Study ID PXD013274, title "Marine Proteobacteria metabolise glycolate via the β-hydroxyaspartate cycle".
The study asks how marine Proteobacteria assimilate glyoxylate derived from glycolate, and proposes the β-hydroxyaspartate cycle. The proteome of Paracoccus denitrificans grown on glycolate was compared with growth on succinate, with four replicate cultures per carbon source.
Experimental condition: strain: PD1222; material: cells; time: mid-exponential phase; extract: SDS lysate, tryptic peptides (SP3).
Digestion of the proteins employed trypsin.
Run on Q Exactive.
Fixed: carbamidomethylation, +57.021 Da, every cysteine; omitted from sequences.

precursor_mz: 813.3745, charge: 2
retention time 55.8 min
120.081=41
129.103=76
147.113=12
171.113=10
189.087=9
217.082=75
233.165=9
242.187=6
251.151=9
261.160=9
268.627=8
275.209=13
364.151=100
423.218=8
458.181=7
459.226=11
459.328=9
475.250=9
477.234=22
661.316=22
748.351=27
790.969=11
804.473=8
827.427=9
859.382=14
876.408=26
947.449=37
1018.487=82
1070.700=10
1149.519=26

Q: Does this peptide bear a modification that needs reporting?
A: No, there is none to report.

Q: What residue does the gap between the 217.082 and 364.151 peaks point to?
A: The gap equals 147.069 and corresponds to phenylalanine (F), which has a residue mass of 147.068.

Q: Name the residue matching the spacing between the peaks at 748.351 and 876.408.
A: The difference is 128.057, which corresponds to glutamine (Q), residue mass 128.059.

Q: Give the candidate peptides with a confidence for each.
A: SEFLMAAQSADADAAK
Confidence: secure
Next best: none close

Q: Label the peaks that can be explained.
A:
147.113: y(1)
475.250: y(5)
661.316: y(7)
748.351: y(8)
876.408: y(9)
947.449: y(10)
1018.487: y(11)
1149.519: y(12)
217.082: b(2)
364.151: b(3)
477.234: b(4)
129.103: y(1)-H2O
859.382: y(9)-NH3
459.226: b(4)-H2O
189.087: a(2)
233.165: int. FL-CO
261.160: int. FL
120.081: imm F

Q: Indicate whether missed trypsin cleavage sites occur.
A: There are none.

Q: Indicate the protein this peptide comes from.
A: PfkB domain protein (Pden_2872, A1B612), residues 43 to 58.

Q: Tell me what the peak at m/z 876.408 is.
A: m/z 876.408, ion y(9), the last 9 residues (QSADADAAK), charge 1+.

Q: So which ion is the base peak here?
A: What appears at m/z 364.151 is b(3), namely the first 3 residues (SEF), charge 1+.